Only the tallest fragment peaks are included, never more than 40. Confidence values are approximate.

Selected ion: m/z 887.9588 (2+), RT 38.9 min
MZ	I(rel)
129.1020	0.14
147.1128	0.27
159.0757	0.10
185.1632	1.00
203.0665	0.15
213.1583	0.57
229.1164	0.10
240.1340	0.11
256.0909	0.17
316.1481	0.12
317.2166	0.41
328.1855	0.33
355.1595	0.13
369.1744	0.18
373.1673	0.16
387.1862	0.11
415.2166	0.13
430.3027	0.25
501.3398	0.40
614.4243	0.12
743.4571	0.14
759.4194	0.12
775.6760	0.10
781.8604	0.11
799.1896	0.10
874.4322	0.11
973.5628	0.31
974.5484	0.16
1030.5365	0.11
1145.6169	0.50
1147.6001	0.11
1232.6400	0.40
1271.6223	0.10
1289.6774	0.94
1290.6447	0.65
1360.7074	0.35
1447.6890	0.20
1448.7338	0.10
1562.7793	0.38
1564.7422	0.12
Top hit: VLDSAGSGDTEQ[Deamidated]IALGIK
Estimated probability: 98%
Other contenders: none found
Modified residues: deamidation on Q12; Chemical formula: C75H127N19O30; Theoretical neutral mass: 1773.8996 Da; Precursor error: +1.9 ppm; Cleavages seen: 13 of 17; Organism: Bacillus subtilis; Order not fixed by the main ion series: V1-L2, G8-D9, T10-E11, G16-I17
Assignments:
- y1, 147.1128
- y3, 317.2166
- y4, 430.3027
- y5, 501.3398
- y6, 614.4243
- y7, 743.4571
- y9, 973.5628
- y11, 1145.6169
- y12, 1232.6400
- y13, 1289.6774
- y14, 1360.7074
- y16, 1562.7793
- b2, 213.1583
- b3, 328.1855
- b4, 415.2166
- y1-18, 129.1020
- a2, 185.1632
- SA internal, 159.0757
- DS internal, 203.0665
- LD internal, 229.1164
- LDS internal, 316.1481
- LDSA internal, 387.1862

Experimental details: The sample was obtained from Bacillus subtilis. Recorded for this sample: strain: NCIB3610. Enzymatic digestion was performed using trypsin. Recorded on Q Exactive.